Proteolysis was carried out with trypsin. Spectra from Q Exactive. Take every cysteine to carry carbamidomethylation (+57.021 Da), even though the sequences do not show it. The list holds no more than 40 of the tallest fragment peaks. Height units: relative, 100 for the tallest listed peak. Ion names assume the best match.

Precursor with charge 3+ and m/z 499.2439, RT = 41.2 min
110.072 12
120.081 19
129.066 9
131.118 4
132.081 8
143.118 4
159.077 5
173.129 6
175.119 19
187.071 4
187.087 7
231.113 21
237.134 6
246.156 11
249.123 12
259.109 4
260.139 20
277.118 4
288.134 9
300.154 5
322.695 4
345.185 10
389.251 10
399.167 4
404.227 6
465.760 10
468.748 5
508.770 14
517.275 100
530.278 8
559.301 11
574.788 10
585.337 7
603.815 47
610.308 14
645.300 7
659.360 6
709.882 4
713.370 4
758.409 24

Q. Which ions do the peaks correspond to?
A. 517.275 (y_8^2), 175.119 (y_1), 120.081 (immonium F), 610.308 (y_10^2), 249.123 (a_2), 389.251 (y_3), 574.788 (y_9^2), 645.300 (int PERFD), 404.227 (y_6^2), 159.077 (int AD-CO), 468.748 (y_7^2), 259.109 (b_2-H2O), 187.071 (int AD), 277.118 (b_2)

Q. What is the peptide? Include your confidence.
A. EFADPERFDITR [firm, 99%]

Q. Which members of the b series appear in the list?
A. b2.

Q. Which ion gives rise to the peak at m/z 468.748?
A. m/z 468.748, ion y_7^2, the last 7 residues (ERFDITR), charge 2+.

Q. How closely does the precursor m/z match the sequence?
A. theoretical_mz=499.2440; error=-0.3 ppm.

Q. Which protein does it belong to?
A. Cytochrome P450 (FRAAL3061, Q0RLA0), residues 319 to 330.